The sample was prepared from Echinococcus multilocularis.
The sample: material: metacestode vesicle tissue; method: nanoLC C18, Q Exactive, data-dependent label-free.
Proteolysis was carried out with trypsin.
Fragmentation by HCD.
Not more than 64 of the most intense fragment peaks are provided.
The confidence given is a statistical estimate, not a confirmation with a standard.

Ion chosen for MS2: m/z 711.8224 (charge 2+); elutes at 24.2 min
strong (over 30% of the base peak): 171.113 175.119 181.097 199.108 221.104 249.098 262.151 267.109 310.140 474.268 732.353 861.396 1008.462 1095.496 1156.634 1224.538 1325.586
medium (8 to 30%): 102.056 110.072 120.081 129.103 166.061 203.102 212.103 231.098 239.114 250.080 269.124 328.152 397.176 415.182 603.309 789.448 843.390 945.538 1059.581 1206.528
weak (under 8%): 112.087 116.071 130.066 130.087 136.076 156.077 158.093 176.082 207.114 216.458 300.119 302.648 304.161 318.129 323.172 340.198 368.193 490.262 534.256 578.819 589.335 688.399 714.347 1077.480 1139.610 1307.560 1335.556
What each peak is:
175.12 y1+
304.16 y2+
474.27 y4+
603.31 y5+
732.35 y6+
861.40 y7+
1008.46 y8+
1095.50 y9+
1224.54 y10+
1325.59 y11+
199.11 b2+
328.15 b3+
415.18 b4+
158.09 y1-NH3+
714.35 y6-H2O+
843.39 y7-H2O+
1077.48 y9-H2O+
1206.53 y10-H2O+
181.10 b2-H2O+
310.14 b3-H2O+
397.18 b4-H2O+
171.11 a2+
203.10 int. TE-CO
231.10 int. TE
300.12 int. TES-H2O
318.13 int. TES
102.06 immonium E
112.09 immonium R-NH3
120.08 immonium F
Interpretation: PTESFEEEGLER
Conf.: 99%
Elemental formula: C60H91N15O25
Share of listed intensity explained: 54%
Species: Echinococcus multilocularis
Neutral mass: 1421.630 Da
Likely interfering peptide: EHPNGVTVVLDSR (2+, m/z 711.87): y2+ 262.15, b2+ 267.11, y4+ 490.26, y5+ 589.34, y6+ 688.40, y7+ 789.45, y9+ 945.54, y10+ 1059.58, y11+ 1156.63